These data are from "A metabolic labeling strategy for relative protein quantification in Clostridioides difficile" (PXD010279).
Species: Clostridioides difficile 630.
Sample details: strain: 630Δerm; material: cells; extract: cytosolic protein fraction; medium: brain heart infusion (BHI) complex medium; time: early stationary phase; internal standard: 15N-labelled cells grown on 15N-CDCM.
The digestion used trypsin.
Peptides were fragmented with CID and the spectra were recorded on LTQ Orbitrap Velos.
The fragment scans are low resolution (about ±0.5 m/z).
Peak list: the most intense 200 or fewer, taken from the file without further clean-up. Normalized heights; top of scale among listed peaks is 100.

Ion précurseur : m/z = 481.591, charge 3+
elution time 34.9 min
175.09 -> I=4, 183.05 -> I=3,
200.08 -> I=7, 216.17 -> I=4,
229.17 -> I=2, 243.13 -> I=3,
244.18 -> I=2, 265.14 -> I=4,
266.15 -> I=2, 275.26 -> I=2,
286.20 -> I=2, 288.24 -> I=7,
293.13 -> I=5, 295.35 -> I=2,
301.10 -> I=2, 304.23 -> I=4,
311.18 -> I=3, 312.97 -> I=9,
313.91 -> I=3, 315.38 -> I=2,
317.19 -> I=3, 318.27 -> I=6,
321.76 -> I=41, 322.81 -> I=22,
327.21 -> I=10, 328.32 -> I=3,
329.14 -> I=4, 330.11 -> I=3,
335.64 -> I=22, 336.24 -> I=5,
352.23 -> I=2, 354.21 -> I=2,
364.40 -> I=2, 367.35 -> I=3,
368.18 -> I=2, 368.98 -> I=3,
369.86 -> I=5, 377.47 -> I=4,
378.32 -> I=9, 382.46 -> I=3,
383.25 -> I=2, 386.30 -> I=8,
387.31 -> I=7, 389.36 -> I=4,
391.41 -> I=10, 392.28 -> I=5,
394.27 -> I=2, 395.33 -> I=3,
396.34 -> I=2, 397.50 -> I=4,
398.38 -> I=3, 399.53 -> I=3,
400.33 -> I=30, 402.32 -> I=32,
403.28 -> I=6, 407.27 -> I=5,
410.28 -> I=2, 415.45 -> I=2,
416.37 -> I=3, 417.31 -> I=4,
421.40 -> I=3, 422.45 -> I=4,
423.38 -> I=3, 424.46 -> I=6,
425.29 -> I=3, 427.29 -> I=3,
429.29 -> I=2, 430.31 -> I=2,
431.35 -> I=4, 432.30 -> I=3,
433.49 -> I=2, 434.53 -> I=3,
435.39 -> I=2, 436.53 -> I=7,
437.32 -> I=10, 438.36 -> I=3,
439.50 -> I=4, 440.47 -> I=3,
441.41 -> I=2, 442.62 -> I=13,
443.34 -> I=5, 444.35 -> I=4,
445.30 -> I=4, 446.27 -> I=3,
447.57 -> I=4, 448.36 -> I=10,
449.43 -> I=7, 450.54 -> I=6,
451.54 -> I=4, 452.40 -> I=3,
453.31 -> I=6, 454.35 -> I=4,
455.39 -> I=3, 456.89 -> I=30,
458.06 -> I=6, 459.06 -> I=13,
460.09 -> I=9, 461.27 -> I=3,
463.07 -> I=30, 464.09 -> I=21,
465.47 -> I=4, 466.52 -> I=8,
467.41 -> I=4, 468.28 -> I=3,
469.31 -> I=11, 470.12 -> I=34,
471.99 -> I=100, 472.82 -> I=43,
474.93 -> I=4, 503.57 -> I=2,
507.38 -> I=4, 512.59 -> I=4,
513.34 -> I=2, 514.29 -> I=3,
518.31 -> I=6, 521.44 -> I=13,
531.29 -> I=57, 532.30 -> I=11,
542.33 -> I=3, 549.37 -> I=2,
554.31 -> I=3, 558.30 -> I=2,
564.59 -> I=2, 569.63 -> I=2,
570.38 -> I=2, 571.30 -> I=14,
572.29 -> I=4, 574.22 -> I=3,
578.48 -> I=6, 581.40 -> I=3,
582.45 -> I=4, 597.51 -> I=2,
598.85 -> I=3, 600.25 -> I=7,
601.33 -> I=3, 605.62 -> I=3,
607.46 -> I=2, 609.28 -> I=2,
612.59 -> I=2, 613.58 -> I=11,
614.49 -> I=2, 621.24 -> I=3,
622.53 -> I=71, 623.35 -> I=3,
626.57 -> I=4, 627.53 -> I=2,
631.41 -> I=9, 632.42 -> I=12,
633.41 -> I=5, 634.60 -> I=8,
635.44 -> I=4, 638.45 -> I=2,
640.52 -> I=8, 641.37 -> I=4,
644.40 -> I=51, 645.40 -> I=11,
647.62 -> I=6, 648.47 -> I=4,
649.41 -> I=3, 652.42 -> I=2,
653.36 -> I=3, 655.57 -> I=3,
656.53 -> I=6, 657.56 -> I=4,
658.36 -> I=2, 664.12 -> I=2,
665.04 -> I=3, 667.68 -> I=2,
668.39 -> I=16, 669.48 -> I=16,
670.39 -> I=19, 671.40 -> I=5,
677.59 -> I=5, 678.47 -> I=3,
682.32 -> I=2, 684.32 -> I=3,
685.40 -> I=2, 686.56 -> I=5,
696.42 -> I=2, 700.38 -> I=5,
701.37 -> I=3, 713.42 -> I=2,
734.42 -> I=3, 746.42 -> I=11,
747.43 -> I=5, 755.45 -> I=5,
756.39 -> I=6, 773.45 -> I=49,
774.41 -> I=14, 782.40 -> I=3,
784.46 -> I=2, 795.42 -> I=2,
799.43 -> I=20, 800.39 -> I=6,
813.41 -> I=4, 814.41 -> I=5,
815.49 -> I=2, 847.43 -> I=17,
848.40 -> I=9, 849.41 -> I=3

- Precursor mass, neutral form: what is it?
  It is 1441.751 Da, since (m/z − 1.00728) × 3 gives that value.

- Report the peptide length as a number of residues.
  12 amino acid residues.

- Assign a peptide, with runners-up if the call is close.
  AQKNEVELENIR
Reliability: 99%

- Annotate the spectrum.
  288.24 y2, 402.32 y3, 531.29 y4, 644.40 y5, 773.45 y6, 622.53 y10++, 571.30 b5, 670.39 b6, 335.64 b6++, 799.43 b7, 400.33 b7++, 456.89 b8++, 521.44 b9++, 391.41 b7-H2O++, 403.28 y3 isotope, 532.30 y4 isotope, 572.29 b5 isotope, 645.40 y5 isotope, 671.40 b6 isotope, 774.41 y6 isotope, 800.39 b7 isotope

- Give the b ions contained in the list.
  b5, b6, b7, b8 and b9.

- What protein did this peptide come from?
  Peptidase, M24 family (CD630_22610, Q185D0), residues 301 to 312.